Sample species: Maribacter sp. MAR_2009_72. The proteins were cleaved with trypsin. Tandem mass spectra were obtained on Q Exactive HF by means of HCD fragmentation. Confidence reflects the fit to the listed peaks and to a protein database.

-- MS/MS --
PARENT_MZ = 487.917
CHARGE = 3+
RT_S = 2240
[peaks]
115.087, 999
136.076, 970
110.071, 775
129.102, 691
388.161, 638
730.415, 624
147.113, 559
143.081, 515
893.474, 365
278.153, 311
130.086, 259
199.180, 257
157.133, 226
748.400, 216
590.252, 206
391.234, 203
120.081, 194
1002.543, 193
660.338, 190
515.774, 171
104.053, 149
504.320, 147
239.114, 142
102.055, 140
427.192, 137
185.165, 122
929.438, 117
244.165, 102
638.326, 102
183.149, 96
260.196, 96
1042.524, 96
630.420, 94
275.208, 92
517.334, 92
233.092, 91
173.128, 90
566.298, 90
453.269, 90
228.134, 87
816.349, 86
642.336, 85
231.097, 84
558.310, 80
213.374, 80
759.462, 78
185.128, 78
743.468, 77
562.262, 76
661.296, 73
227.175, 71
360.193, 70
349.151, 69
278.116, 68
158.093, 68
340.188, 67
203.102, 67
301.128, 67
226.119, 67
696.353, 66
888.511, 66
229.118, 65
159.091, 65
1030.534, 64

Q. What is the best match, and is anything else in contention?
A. AASTTHYPEILMK
Conf.: 0.99
Other possibilities: nothing close

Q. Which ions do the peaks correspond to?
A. 115.087: a2, 136.076: Imm-Y, 110.071: Imm-H, 129.102: y1-H2O, 730.415: y6, 147.113: y1, 143.081: b2, 893.474: y7, 278.153: y2, 130.086: y1-NH3, 199.180: internal-IL-CO, 391.234: y3, 660.338: y11^2+, 515.774: y8^2+, 104.053: Imm-M, 504.320: y4, 239.114: internal-TH, 102.055: Imm-E, 427.192: internal-STTH, 566.298: y9^2+, 453.269: internal-PEIL, 227.175: internal-IL, 340.188: internal-PEI, 203.102: internal-TT, 301.128: internal-HY, 1030.534: y8

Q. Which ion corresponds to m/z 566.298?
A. For m/z 566.298, the assignment is y9^2+: the last 9 residues (THYPEILMK), charge 2+.

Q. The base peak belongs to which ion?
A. What appears at m/z 115.087 is a2, namely the first 2 residues (AA), charge 1+, minus CO.